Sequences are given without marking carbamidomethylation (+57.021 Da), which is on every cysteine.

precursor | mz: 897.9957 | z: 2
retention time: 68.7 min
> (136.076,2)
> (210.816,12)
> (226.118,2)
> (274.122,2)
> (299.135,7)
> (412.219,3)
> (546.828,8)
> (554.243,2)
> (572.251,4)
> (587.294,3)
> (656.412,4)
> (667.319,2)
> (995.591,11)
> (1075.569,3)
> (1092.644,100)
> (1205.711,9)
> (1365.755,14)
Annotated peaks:
- 1092.644: y10
- 1365.755: y12
- 995.591: y9
- 1205.711: y11
- 546.828: y10^2
- 299.135: b4-H2O
- 656.412: y6
- 572.251: b6-H2O
- 412.219: b5-H2O
- 274.122: int. IC
First choice: GATSICLPPELPLASIR [high, 90%]
Modifications: only the fixed ones; Chemical formula: C79H135N21O24S; Calculated monoisotopic mass: 1793.9710 Da; Mass error: +3.3 ppm; Explained intensity: 85%; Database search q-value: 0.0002; Residues the ladder does not order: G1-I5, P9-L11, P12-R17

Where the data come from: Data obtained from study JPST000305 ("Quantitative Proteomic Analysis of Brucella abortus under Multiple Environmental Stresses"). Derived from Brucella abortus. Sample conditions: strain: 104-M; material: cells. Proteins were cut into peptides with trypsin. Measured on Q Exactive.